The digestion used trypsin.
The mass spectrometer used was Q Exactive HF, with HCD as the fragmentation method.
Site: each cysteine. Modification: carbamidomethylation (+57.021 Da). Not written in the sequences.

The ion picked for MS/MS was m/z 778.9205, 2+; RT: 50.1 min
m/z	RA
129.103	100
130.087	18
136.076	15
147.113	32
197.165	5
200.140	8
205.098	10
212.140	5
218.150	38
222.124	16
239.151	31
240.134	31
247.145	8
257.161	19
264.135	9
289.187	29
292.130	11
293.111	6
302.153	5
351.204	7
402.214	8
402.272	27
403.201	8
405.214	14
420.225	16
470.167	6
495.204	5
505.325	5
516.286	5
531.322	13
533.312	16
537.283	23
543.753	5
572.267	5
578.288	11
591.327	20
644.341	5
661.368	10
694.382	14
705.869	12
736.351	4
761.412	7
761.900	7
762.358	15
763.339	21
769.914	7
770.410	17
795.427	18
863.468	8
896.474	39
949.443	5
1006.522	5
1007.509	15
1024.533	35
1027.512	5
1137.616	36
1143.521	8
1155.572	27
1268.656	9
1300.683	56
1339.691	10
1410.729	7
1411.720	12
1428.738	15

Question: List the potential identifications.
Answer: KQYLQTTYELAAK (high, 99%)

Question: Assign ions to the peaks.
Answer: y1-H2O = 129.10 | y1-NH3 = 130.09 | imm Y = 136.08 | y1 = 147.11 | y2-H2O = 200.14 | y2 = 218.15 | b2-H2O = 239.15 | b2-NH3 = 240.13 | b2 = 257.16 | internal QY-CO = 264.14 | y3 = 289.19 | internal QY = 292.13 | internal YE = 293.11 | b3-H2O = 402.21 | y4 = 402.27 | b3-NH3 = 403.20 | internal QYL = 405.21 | b3 = 420.23 | b4-NH3 = 516.29 | b4 = 533.31 | b9(2+) = 578.29 | b5-NH3 = 644.34 | b5 = 661.37 | y6 = 694.38 | b12(2+) = 705.87 | parent-H2O(2+) = 769.91 | parent-NH3(2+) = 770.41 | y7 = 795.43 | b7 = 863.47 | y8 = 896.47 | y9-H2O = 1006.52 | y9-NH3 = 1007.51 | y9 = 1024.53 | y10 = 1137.62 | b9 = 1155.57 | b10 = 1268.66 | y11 = 1300.68 | b11 = 1339.69 | b12 = 1410.73 | y12-NH3 = 1411.72 | y12 = 1428.74

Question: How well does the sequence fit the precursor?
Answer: The theoretical m/z is 778.9196, which gives an error of +1.2 ppm.

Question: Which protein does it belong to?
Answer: Endopeptidase PepO (pepO, D8DW82), residues 133 to 145.